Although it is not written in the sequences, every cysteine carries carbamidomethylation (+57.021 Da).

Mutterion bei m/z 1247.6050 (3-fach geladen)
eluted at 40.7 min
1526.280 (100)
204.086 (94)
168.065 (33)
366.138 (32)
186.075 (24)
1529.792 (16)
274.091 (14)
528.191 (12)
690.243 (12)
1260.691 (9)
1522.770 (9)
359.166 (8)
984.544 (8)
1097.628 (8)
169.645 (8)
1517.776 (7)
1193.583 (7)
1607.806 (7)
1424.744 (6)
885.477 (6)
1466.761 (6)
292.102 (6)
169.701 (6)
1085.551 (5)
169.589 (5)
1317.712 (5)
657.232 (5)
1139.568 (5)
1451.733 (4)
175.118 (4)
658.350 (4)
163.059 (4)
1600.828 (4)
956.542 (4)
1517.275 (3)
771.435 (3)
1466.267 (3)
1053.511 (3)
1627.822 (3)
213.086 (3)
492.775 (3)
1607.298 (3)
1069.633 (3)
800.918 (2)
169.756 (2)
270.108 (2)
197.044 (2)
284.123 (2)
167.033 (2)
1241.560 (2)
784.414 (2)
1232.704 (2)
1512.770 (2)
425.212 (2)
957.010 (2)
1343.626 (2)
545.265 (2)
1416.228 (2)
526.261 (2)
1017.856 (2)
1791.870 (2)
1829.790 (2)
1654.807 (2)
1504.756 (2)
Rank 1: RSDSVILNVLYGPDAPTISPLNTSYR carrying about 892 Da of N-glycan of unsettled composition
Probability: 90%
Also possible: none in contention
Neutral mass: 3739.793 Da
Fragment matches: {"oxonium HexNAc-2H2O": 168.07, "y1": 175.12, "oxonium HexNAc-H2O": 186.08, "oxonium HexNAc": 204.09, "internal PD": 213.09, "internal GPD": 270.11, "internal PDA": 284.12, "b3": 359.17, "oxonium HexHexNAc": 366.14, "y3": 425.21, "b9++": 492.78, "y4": 526.26, "oxonium Hex2HexNAc": 528.19, "b5": 545.27, "b6": 658.35, "b7": 771.44, "b15++": 800.92, "b8": 885.48, "b9": 984.54, "Y1+++": 1017.86, "a10": 1069.63, "Y2+++": 1085.55, "b10": 1097.63, "Y3+++": 1139.57, "Y4+++": 1193.58, "a11": 1232.70, "b11": 1260.69, "b12": 1317.71, "Y0++": 1424.74, "b14-NH3": 1512.77, "Y1++": 1526.28, "b14": 1529.79, "b15": 1600.83, "Y2++": 1627.82}

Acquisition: For digestion, trypsin was used. Frag. method: HCD.